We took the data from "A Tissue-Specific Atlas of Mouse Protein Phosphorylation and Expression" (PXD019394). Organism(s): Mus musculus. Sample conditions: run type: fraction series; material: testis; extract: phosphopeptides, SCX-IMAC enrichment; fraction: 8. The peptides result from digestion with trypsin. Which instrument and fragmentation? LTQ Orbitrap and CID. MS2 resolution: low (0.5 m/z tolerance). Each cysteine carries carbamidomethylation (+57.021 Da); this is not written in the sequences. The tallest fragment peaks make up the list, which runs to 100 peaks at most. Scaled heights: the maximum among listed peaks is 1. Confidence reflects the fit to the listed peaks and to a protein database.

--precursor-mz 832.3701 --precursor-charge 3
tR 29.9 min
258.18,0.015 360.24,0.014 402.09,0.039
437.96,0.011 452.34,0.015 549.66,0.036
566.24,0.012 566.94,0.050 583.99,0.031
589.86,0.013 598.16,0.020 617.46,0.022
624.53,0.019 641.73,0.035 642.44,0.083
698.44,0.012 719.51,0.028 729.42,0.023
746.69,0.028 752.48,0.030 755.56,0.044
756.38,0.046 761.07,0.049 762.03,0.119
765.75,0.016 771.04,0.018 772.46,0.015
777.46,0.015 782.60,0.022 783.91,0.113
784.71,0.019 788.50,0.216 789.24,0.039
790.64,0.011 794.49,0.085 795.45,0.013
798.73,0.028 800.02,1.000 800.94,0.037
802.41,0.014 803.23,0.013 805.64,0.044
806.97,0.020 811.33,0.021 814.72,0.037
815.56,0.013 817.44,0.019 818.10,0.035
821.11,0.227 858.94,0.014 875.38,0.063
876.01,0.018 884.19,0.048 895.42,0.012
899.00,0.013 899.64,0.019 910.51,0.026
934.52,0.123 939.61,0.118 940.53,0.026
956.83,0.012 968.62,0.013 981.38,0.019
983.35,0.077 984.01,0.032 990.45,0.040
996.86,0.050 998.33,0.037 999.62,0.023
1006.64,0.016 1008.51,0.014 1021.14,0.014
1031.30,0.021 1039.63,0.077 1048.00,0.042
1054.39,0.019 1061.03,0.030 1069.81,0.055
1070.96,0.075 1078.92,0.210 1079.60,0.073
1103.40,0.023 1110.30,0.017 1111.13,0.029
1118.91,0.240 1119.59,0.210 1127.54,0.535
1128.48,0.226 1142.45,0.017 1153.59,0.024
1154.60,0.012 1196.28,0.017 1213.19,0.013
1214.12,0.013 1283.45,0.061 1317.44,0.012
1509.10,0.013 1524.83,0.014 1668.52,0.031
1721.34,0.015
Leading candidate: IQCQAQQENLSGNNDEVS[+79.9663]PKR
Posterior probability: 99%
Not ruled out: n/a
PTMs: phosphorylation on S18
Molecular formula: C96H160N33O41PS
Calculated mass: 2494.0908 Da
Error: -0.9 ppm
Intensity explained: 43%
Source protein: Serine/threonine-protein kinase ATR (Atr, Q9JKK8)
Position in protein: 414-434
Residues the ladder does not order: I1-Q2, A5-Q6, Q7-E8, N9-N14, D15-R21
Peak annotations:
910.51,y7
755.56,y13^2
884.19,y15^2
983.35,y17^2
1127.54,y19^2
402.09,b3
729.42,b6
934.52,y17-98^2
1078.92,y19-98^2
762.03,y20-98^3
999.62,b18-98^2
1118.91,y19-18^2 or y19-17^2
800.02,precursor-98^3